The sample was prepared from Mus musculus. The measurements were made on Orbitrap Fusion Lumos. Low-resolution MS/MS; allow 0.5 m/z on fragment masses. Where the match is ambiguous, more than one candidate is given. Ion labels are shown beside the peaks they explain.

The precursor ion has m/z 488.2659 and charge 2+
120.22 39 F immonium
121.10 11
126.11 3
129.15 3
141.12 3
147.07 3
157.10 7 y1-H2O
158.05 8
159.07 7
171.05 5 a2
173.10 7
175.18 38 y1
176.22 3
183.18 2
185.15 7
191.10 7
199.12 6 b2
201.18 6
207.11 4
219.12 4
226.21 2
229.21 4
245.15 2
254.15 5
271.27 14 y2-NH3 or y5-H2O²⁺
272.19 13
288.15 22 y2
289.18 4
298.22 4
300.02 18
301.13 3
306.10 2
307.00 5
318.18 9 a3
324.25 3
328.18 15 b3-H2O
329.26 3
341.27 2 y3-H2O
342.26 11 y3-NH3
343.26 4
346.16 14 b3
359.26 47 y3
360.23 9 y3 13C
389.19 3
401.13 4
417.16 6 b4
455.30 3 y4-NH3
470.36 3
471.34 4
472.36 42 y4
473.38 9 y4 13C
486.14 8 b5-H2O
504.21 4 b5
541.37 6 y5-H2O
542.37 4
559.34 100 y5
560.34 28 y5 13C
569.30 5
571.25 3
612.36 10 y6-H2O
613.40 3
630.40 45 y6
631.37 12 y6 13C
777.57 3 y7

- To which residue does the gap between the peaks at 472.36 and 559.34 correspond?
  The step is 86.98; serine (S) has residue mass 87.03 and matches it.

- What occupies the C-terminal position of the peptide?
  Arginine (R).

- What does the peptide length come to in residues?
  9 residues.

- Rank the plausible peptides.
  [Ammonia-loss]-QSFASLALR
Confidence in the match: very high, 99%